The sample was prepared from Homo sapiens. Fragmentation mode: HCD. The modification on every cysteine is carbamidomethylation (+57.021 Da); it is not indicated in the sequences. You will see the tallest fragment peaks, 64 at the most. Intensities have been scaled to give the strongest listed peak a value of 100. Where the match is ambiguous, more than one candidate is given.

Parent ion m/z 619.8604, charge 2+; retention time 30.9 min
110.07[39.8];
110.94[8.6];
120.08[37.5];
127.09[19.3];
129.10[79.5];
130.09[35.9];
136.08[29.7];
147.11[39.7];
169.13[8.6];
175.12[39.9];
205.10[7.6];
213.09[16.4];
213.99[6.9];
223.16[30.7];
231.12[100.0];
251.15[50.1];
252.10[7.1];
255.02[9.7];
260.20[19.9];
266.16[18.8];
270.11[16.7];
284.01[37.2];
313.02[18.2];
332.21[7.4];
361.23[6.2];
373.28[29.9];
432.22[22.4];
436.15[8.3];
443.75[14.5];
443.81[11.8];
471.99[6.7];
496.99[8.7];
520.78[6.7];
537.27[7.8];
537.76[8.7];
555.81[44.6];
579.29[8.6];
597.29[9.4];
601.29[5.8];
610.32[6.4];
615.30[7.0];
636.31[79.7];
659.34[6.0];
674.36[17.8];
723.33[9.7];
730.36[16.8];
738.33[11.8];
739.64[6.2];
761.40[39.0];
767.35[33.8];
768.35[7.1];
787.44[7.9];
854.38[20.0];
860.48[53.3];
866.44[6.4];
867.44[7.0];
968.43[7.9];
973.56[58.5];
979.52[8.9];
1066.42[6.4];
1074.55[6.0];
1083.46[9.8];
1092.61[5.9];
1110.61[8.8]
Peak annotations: 147.11 (y1 +K), 260.20 (y2 +L), 373.28 (y3 +L), 761.40 (y7), 860.48 (y8 +V), 973.56 (y9 +L), 1110.61 (y10 +H), 555.81 (y10²⁺), 266.16 (b2 +KH), 866.44 (b8), 979.52 (b9 +L), 1092.61 (b10 +L), 129.10 (y1-H2O), 130.09 (y1-NH3), 361.23 (b3-H2O), 110.07 (imm. H), 867.44 (b8+i)
Rank 1: KHLVSEGDLLK
Estimated confidence: firm
PTMs: none | Precursor mass error: +2.6 ppm | Share of listed intensity explained: 38% | Bond coverage: 7 of 10 | From protein: Serine/threonine-protein kinase 40 (STK40, Q8N2I9) | Residues: 221-231 | Species: Homo sapiens